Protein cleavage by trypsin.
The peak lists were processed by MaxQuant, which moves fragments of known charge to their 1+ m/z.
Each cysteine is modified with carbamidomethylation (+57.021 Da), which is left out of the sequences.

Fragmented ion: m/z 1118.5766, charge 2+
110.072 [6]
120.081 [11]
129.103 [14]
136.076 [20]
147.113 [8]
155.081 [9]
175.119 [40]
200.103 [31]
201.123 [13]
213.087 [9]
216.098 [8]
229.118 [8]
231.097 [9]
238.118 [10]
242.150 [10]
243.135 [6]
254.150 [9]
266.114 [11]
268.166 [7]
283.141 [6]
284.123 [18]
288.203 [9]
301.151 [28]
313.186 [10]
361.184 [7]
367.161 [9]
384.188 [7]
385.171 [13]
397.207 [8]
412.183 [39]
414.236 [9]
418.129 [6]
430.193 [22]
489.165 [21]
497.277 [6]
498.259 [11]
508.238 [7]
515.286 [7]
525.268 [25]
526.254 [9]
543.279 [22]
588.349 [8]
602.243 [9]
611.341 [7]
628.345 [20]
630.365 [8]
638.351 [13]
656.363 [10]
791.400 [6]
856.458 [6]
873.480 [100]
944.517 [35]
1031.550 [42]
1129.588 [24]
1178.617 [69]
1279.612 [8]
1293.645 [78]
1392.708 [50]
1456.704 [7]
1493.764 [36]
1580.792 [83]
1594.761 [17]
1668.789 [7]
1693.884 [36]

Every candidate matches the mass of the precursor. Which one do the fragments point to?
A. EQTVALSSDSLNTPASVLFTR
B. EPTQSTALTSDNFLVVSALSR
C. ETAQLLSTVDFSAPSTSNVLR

C, i.e. ETAQLLSTVDFSAPSTSNVLR. How many b and y ions does each candidate match? 1 for A, 2 for B and 16 for C.

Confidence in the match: confident
Interpreted peaks: 175.119 y1; 288.203 y2; 588.349 y5; 873.480 y8; 944.517 y9; 1031.550 y10; 1178.617 y11; 1293.645 y12; 1392.708 y13; 1493.764 y14; 1580.792 y15; 1693.884 y16; 231.097 b2; 430.193 b4; 543.279 b5; 656.363 b6; 856.458 y8-NH3; 213.087 b2-H2O; 284.123 b3-H2O; 412.183 b4-H2O; 525.268 b5-H2O; 526.254 b5-NH3; 638.351 b6-H2O; 515.286 a5; 200.103 int AQ; 201.123 int LS; 242.150 int QL; 283.141 int TAQ-H2O; 301.151 int TAQ; 313.186 int AQL; 414.236 int TAQL; 120.081 immonium F